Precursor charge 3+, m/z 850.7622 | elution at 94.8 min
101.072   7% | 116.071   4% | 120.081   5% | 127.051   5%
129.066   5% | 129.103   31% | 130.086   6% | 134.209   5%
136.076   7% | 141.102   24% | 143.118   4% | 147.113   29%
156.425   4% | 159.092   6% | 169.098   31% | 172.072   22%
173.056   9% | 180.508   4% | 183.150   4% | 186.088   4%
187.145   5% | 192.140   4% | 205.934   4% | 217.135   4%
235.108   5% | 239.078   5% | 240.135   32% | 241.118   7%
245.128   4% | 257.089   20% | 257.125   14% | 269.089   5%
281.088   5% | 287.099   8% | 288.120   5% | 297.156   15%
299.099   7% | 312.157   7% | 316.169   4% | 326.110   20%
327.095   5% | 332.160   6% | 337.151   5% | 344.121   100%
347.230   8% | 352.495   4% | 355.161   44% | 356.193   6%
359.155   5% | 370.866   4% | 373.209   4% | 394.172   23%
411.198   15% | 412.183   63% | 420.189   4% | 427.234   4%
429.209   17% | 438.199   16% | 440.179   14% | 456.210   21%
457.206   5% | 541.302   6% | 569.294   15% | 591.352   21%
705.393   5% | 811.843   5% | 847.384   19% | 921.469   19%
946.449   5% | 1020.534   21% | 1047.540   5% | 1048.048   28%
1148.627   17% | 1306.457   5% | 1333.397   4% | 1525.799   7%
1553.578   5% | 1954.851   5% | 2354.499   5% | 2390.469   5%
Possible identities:
1. DGNGIPAADTLYDVKVSENPFSIK [high, 99%]
Modified residues: none
Elemental formula: C113H176N28O39
Explained intensity: 51%
Backbone bonds with an ion: 12 of 23
Source protein: Sucrase-isomaltase, intestinal (Sis, F8VQM5)
Protein positions: 169-192
Measured neutral mass: 2549.265 Da
Residues whose order the peaks leave open: D1-G2, P6-L11, Y12-V14, S17-E18, P20-F21, S22-I23
Matched peaks:
- imm. F, 120.081
- y1-H2O, 129.103
- y1-NH3, 130.086
- imm. Y, 136.076
- y1, 147.113
- b2, 173.056
- internal-PAA, 240.135
- b3-H2O, 269.089
- b3, 287.099
- internal-ADT, 288.120
- b4-H2O, 326.110
- b4-NH3, 327.095
- internal-PFS, 332.160
- b4, 344.121
- y3, 347.230
- internal-PAAD, 355.161
- internal-AADT, 359.155
- a5, 429.209
- b5-NH3, 440.179
- internal-PAADT, 456.210
- b5, 457.206
- internal-PAADTL, 569.294
- y5, 591.352
- y6, 705.393
- y8, 921.469
- y9, 1020.534
- y19²⁺, 1047.540
- y10, 1148.627
- y13, 1525.799

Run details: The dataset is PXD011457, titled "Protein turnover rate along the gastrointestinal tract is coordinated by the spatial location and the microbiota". Source species: Mus musculus. The study measures protein turnover and expression of intestinal epithelial cell proteins in mice by in vivo stable isotope labelling over time. Five intestinal segments are compared, and germ-free mice are compared with conventionally raised mice. The sample: fraction: SAX fraction pH 3. Enzyme: trypsin. Fragmentation used: HCD.